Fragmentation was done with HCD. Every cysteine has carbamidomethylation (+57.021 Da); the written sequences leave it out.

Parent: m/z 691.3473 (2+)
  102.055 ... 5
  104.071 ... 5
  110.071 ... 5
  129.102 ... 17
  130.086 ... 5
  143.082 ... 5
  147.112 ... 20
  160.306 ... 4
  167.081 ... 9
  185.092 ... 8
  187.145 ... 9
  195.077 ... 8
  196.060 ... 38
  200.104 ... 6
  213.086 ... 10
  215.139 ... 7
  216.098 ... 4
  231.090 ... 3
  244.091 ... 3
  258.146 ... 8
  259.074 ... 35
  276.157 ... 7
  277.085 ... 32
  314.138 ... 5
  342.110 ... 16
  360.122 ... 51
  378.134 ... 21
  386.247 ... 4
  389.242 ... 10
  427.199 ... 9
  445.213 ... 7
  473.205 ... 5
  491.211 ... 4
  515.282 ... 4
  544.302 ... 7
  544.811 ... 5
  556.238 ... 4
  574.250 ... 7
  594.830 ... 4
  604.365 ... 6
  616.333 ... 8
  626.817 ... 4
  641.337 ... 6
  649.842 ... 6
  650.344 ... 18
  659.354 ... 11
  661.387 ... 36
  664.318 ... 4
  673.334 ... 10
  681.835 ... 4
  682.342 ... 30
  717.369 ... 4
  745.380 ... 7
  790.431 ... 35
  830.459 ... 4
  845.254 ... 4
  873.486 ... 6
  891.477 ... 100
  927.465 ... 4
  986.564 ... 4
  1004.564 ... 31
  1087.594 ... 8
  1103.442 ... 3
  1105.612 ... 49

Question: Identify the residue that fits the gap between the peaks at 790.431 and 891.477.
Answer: Observed 101.046, residue mass 101.048, matched to threonine (T).

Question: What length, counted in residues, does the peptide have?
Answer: Number of residues: 12.

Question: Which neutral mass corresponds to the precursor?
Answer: 1380.680 Da, obtained as 2 × (m/z − 1.00728).

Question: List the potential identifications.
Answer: EM[Oxidation]TLTEGSKLEK (confidence 99%)

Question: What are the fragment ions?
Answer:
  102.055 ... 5 a1
  104.071 ... 5 ?
  110.071 ... 5 ?
  129.102 ... 17 y1-H2O
  130.086 ... 5 y1-NH3
  143.082 ... 5 ?
  147.112 ... 20 y1
  160.306 ... 4 ?
  167.081 ... 9 ?
  185.092 ... 8 ?
  187.145 ... 9 TL-CO internal
  195.077 ... 8 ?
  196.060 ... 38 ?
  200.104 ... 6 ?
  213.086 ... 10 b2-CH4SO
  215.139 ... 7 TL internal
  216.098 ... 4 ?
  231.090 ... 3 ?
  244.091 ... 3 ?
  258.146 ... 8 y2-H2O
  259.074 ... 35 b2-H2O
  276.157 ... 7 y2
  277.085 ... 32 b2
  314.138 ... 5 ?
  342.110 ... 16 ?
  360.122 ... 51 b3-H2O
  378.134 ... 21 b3
  386.247 ... 4 ?
  389.242 ... 10 y3
  427.199 ... 9 ?
  445.213 ... 7 ?
  473.205 ... 5 b4-H2O
  491.211 ... 4 b4
  515.282 ... 4 ?
  544.302 ... 7 y10-H2O^2
  544.811 ... 5 ?
  556.238 ... 4 ?
  574.250 ... 7 b5-H2O
  594.830 ... 4 y11-CH4SO^2
  604.365 ... 6 y5
  616.333 ... 8 ?
  626.817 ... 4 y11^2
  641.337 ... 6 ?
  649.842 ... 6 ?
  650.344 ... 18 ?
  659.354 ... 11 ?
  661.387 ... 36 y6
  664.318 ... 4 ?
  673.334 ... 10 ?
  681.835 ... 4 ?
  682.342 ... 30 prec-H2O^2
  717.369 ... 4 ?
  745.380 ... 7 ?
  790.431 ... 35 y7
  830.459 ... 4 ?
  845.254 ... 4 ?
  873.486 ... 6 ?
  891.477 ... 100 y8
  927.465 ... 4 ?
  986.564 ... 4 y9-H2O
  1004.564 ... 31 y9
  1087.594 ... 8 y10-H2O
  1103.442 ... 3 ?
  1105.612 ... 49 y10

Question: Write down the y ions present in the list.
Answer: y1, y2, y3, y5, y6, y7, y8, y9, y10 and y11.

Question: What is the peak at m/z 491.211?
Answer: At m/z 491.211: b4, corresponding to the first 4 residues (EMTL), charge 1+.